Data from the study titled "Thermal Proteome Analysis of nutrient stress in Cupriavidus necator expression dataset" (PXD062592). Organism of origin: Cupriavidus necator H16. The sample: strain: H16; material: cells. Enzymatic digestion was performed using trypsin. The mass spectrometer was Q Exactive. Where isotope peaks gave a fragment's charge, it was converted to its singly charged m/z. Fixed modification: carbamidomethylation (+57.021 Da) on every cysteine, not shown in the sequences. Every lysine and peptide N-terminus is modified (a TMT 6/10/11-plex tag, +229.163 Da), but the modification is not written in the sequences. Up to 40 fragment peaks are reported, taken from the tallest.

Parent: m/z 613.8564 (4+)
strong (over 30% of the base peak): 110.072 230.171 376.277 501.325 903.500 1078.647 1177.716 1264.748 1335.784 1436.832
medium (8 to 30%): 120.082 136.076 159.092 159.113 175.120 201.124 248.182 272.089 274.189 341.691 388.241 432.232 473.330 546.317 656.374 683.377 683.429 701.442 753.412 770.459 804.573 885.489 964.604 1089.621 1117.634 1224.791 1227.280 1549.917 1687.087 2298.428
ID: SALLSSDITASVNCAKK (0.99)
Chemical formula: C97[13C]12H189N24[15N]3O33S
Precursor error: -0.4 ppm
Matched intensity: 71%
Bond coverage: 12 of 16
Order taken from the database: S1-A2, L4-S5, S6-D7, A15-K16
Annotation: 1436.832: y(9), 903.500: b(7), 1264.748: y(7), 1078.647: y(5), 1335.784: y(8), 501.325: b(3), 230.171: cleaved tag, 1177.716: y(6), 376.277: y(1), 964.604: y(4), 701.442: b(5), 388.241: b(2), 804.573: y(3), 473.330: a(3), 683.429: b(5)-H2O, 201.124: int. LS, 1117.634: b(9), 885.489: b(7)-H2O, 1549.917: y(10), 770.459: b(6)-H2O